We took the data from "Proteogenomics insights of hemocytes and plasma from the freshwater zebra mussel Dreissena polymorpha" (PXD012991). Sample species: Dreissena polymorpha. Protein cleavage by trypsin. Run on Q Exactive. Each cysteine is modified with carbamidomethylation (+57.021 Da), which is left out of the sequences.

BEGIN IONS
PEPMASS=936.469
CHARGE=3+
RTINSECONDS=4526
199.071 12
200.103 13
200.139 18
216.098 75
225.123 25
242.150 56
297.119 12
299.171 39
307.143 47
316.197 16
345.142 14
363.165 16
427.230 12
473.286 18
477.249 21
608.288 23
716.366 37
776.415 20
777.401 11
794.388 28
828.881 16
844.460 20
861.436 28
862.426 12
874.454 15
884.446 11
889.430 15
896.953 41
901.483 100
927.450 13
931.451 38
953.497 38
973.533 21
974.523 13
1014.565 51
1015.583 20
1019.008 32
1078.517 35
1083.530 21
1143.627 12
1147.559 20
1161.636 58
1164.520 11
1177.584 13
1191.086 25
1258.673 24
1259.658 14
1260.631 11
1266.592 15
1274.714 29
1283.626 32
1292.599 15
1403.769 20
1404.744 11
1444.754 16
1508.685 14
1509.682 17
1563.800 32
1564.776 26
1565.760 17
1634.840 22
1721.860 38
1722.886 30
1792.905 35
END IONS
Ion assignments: 473.286 -> y4; 716.366 -> y6; 844.460 -> y7; 901.483 -> y8; 1014.565 -> y9; 1161.636 -> y10; 1274.714 -> y11; 1403.769 -> y12; 1563.800 -> y13; 1634.840 -> y14; 1721.860 -> y15; 861.436 -> y15^2+; 1792.905 -> y16; 896.953 -> y16^2+; 953.497 -> y17^2+; 1019.008 -> y18^2+; 1083.530 -> y19^2+; 1147.559 -> y20^2+; 1191.086 -> y21^2+; 1283.626 -> y23^2+; 242.150 -> b2; 299.171 -> b3; 427.230 -> b4; 884.446 -> y8-NH3; 1143.627 -> y10-H2O; 225.123 -> b2-NH3; 200.103 -> internal AQ; 345.142 -> internal SQE
Rank 1: IQGQSQEMLASACELFLGKNEAQVR (confidence 0.99)
PTMs: only the fixed ones | Chemical formula: C118H195N35O40S2 | Monoisotopic mass: 2806.3742 Da | Explained intensity: 55% | Backbone bonds with an ion: 19 of 24 | Taxon: Dreissena polymorpha | Order not fixed by the main ion series: I1-Q2, N20-E21, A22-R25
Apparently also in the isolation window: TNFSEDVFHSVMGLCK, 2+, precursor 935.93. Ions: 216.098 -> b2; 307.143 -> y2; 363.165 -> b3; 477.249 -> y4; 608.288 -> y5; 794.388 -> y7; 931.451 -> y8; 1078.517 -> y9; 1177.584 -> y10; 1508.685 -> y13